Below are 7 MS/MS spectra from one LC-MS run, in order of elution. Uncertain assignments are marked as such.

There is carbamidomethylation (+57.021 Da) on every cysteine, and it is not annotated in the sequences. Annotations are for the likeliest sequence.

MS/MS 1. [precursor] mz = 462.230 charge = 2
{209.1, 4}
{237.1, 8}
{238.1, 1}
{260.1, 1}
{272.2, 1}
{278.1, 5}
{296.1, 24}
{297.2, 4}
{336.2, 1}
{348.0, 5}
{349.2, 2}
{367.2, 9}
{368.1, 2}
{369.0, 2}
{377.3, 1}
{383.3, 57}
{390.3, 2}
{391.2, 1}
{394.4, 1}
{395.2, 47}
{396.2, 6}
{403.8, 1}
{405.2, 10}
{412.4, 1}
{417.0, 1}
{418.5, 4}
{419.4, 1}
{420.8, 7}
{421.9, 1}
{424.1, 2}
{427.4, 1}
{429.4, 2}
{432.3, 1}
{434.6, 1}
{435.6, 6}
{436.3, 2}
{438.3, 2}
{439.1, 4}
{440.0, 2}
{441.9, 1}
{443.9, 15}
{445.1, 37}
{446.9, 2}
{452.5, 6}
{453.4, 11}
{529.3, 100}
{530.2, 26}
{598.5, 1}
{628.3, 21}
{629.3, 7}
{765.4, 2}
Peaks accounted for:
529.3 → y4
628.3 → y5
383.3 → y6++
296.1 → b3
395.2 → b4
278.1 → b3-H2O
367.2 → a4
453.4 → precursor-H2O++
396.2 → b4 M+1
530.2 → y4 M+1
629.3 → y5 M+1
ID: SAHVPCPR
Match probability: 99%
Molecular formula: C38H62N14O11S
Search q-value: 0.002
Source protein: Acetyl-CoA carboxylase 1 (Acaca, Q5SWU9)
Position in protein: 494-501

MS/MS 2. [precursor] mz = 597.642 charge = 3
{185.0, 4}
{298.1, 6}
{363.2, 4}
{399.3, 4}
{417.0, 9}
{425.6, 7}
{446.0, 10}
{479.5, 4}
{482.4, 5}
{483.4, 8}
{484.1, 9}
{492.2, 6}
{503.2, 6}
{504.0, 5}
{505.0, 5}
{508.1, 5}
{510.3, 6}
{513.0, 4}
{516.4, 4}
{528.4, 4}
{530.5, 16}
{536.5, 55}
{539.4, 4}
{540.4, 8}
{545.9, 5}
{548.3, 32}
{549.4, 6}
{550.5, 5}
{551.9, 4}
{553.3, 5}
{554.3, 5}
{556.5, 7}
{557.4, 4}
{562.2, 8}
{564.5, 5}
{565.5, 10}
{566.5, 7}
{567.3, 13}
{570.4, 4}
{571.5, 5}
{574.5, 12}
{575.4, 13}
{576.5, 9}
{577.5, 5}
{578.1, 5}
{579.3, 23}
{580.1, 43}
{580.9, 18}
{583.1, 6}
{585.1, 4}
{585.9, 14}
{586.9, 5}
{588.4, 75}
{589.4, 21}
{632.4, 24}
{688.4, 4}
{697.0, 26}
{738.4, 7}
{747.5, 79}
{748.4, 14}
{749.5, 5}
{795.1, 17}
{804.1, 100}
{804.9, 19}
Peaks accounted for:
363.2 → y3
492.2 → y4
482.4 → y9++
632.4 → y12++
697.0 → y13++
747.5 → y14++
804.1 → y15++
536.5 → y15+++
185.0 → b2
298.1 → b3
399.3 → b4
528.4 → b5
795.1 → y15-H2O++
510.3 → b5-H2O
ID: AIITEDGKVN(deam)GVTESTR
Match probability: 90%
Molecular formula: C74H127N21O30
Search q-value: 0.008
Source protein: PH domain leucine-rich repeat-containing protein phosphatase 1 (Phlpp1, Q8CHE4)
Position in protein: 1280-1296

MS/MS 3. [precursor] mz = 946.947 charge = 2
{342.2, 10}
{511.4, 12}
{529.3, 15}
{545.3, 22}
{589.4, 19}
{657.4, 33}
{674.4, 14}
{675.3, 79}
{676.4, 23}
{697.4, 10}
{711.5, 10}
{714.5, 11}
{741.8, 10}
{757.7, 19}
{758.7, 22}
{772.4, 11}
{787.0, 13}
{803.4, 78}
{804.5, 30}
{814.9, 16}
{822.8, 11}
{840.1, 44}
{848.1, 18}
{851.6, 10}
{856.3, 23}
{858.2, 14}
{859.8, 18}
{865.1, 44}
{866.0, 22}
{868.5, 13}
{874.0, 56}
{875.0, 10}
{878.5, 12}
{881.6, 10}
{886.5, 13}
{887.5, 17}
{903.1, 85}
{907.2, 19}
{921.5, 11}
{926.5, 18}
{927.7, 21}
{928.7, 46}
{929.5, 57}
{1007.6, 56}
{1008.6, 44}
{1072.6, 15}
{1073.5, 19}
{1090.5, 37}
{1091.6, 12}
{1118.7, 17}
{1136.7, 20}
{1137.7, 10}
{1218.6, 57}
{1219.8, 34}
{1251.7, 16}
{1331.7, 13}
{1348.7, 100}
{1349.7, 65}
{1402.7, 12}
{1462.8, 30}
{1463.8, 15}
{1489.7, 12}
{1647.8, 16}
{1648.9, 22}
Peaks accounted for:
675.3 → y7
803.4 → y8
1007.6 → y10
1136.7 → y11
1251.7 → y12
1348.7 → y13
1462.8 → y14
840.1 → y16++
545.3 → b5
886.5 → b8
1090.5 → b10
1218.6 → b11
1402.7 → b13
1489.7 → b14
1647.8 → b16
874.0 → b17++
657.4 → y7-H2O
1331.7 → y13-NH3
881.6 → y17-H2O++
868.5 → b8-H2O
926.5 → b9-NH3
1072.6 → b10-H2O
1073.5 → b10-NH3
676.4 → y7 M+1
804.5 → y8 M+1
1008.6 → y10 M+1
1091.6 → b10 M+1
1137.7 → y11 M+1
1219.8 → b11 M+1
1349.7 → y13 M+1
1463.8 → y14 M+1
ID: ITSENPDEGFKPSSGTVQ
Match probability: 99%
Molecular formula: C80H125N21O32
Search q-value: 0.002

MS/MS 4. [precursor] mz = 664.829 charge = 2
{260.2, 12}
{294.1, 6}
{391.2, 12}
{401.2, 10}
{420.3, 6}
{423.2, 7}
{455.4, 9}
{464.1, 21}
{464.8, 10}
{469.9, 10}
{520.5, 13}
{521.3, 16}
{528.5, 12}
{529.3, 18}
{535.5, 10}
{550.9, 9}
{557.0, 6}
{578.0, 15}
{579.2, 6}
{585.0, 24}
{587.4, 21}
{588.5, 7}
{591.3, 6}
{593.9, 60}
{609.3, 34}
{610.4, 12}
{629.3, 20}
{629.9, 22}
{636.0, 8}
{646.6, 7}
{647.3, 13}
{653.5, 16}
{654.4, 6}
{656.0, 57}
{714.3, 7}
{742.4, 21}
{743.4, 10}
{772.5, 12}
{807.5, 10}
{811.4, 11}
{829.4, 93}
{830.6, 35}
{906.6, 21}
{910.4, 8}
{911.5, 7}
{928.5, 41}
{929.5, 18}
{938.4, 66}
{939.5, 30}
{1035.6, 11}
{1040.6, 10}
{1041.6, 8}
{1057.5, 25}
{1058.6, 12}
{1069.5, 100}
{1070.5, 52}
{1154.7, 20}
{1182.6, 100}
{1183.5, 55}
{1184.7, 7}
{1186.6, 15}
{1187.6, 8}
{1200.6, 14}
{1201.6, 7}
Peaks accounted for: nothing assigned
ID: no reliable match

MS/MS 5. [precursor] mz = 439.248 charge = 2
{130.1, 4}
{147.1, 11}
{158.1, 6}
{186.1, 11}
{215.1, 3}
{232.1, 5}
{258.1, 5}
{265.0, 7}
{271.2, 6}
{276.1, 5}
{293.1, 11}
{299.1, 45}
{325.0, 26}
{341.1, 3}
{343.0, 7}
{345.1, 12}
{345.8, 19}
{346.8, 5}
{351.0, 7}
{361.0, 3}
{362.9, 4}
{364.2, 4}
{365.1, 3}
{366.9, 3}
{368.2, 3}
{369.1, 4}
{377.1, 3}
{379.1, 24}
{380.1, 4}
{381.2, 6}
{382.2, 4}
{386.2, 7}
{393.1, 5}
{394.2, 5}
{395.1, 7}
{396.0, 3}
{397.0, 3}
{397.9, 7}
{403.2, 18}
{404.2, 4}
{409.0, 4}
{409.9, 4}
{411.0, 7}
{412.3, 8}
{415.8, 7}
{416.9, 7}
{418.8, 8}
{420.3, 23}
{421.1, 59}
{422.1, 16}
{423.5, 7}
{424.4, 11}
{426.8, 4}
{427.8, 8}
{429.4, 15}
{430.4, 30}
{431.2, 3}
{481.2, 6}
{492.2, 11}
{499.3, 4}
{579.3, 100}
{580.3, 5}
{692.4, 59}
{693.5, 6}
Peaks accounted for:
232.1 → y2
379.1 → y3
492.2 → y4
579.3 → y5
692.4 → y6
186.1 → b2
299.1 → b3
386.2 → b4
499.3 → b5
215.1 → y2-NH3
368.2 → b4-H2O
369.1 → b4-NH3
481.2 → b5-H2O
271.2 → a3
430.4 → precursor-H2O++
380.1 → y3 M+1
580.3 → y5 M+1
693.5 → y6 M+1
ID: NAISLFGR
Match probability: 99%
Molecular formula: C39H64N12O11
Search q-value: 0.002
Source protein: Acetyl-CoA carboxylase 1 (Acaca, Q5SWU9)
Position in protein: 368-375

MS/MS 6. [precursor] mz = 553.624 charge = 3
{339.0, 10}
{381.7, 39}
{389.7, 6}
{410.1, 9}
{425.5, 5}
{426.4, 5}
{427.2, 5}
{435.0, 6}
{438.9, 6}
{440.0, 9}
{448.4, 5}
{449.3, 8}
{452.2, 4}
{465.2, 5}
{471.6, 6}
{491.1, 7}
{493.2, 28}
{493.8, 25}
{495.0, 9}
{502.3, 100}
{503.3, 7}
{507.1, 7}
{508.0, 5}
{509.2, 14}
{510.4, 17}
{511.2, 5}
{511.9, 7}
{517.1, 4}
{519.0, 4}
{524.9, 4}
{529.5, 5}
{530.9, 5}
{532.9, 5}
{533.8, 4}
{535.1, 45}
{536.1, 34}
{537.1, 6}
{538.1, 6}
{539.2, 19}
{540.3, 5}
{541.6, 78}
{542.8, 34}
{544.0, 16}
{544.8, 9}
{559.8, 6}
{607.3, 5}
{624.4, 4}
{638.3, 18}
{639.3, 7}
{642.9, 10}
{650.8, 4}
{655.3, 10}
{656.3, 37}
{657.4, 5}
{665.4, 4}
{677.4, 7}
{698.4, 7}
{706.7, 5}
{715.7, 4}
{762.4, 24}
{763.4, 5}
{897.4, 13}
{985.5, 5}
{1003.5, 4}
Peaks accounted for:
665.4 → y5
762.4 → y6
381.7 → y6++
1003.5 → y9
502.3 → y9++
656.3 → b6
897.4 → b9
449.3 → b9++
642.9 → y12-H2O++
339.0 → b3-H2O
410.1 → b4-H2O
539.2 → b5-H2O
638.3 → b6-H2O
657.4 → b6 M+1
763.4 → y6 M+1
ID: Q(deam)VQAEVPGSPIFVMR
Match probability: 60%
Could also be: QVQ(deam)AEVPGSPIFVMR (25%); none of these (15%)

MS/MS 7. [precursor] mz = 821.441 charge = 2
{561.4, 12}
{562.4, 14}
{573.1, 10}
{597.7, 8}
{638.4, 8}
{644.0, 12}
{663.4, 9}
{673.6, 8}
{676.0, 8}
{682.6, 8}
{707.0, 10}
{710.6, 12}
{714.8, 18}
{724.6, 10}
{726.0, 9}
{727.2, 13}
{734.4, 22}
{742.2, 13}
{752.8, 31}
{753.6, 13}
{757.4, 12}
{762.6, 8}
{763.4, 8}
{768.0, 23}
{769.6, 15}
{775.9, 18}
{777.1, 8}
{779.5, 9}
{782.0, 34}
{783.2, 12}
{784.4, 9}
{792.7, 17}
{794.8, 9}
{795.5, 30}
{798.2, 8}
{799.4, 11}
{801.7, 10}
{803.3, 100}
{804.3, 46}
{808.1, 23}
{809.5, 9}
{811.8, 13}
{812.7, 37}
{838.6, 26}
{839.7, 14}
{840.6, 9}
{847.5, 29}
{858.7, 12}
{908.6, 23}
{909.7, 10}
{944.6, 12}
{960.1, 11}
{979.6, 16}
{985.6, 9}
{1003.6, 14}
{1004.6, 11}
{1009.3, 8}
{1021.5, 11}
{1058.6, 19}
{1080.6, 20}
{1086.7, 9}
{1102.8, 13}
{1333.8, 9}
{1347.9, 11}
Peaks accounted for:
562.4 → y5
663.4 → y6
734.4 → y7
847.5 → y8
1086.7 → y11
795.5 → b8
908.6 → b9
979.6 → b10
1080.6 → b11
812.7 → precursor-H2O++
909.7 → b9 M+1
ID: IIEEAPAAIATPAVFE
Match probability: 85%
Could also be: none of these (15%)
Molecular formula: C76H120N16O24
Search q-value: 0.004
Source protein: Acetyl-CoA carboxylase 1 (Acaca, Q5SWU9)
Position in protein: 386-401

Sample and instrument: Biological source: Mus musculus. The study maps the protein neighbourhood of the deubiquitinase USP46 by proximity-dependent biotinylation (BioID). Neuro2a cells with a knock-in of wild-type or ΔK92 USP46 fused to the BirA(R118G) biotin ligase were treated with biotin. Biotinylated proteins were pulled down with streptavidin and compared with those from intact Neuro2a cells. Sample conditions: strain: Neuro2a; material: cells; treatment: biotin; extract: streptavidin pull-down, SDS-PAGE gel slice, in-gel trypsin digest; method: nanoLC C18, LTQ-Orbitrap Velos Pro, data-dependent CID. The digestion used trypsin. Fragment m/z values are accurate only to about 0.5.